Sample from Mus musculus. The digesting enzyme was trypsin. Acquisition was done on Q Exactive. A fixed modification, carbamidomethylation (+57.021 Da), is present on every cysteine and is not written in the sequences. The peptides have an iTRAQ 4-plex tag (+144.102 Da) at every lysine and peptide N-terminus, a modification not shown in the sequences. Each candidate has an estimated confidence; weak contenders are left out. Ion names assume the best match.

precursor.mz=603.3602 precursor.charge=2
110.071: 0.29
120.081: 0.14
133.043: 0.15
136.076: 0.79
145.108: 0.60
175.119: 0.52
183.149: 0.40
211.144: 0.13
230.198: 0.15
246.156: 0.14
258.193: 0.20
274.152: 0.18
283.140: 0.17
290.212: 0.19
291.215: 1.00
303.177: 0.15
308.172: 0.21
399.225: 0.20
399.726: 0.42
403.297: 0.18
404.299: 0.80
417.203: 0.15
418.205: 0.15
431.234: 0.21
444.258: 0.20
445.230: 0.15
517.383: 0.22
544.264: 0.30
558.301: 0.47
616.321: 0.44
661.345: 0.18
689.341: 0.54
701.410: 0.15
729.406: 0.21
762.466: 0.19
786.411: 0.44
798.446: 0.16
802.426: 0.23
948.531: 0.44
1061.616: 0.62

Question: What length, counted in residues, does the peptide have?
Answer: 8 residues in total.

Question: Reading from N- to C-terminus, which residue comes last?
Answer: K, lysine.

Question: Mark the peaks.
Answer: y1 = 291.22, y2 = 404.30, y3 = 517.38, y5 = 762.47, y7 = 948.53, b1 = 258.19, b3 = 444.26, b4 = 558.30, b5 = 689.34, b6 = 802.43, a1 = 230.20, a5 = 661.35, whole tag = 145.11

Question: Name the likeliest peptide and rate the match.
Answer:
1) LGENMILK (confidence 99%)

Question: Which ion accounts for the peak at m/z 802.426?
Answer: For m/z 802.426, the assignment is b6: the first 6 residues (LGENMI), charge 1+.

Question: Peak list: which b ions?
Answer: b1, b3, b4, b5 and b6.

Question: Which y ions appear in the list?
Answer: y1, y2, y3, y5 and y7.

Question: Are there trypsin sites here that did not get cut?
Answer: It has none.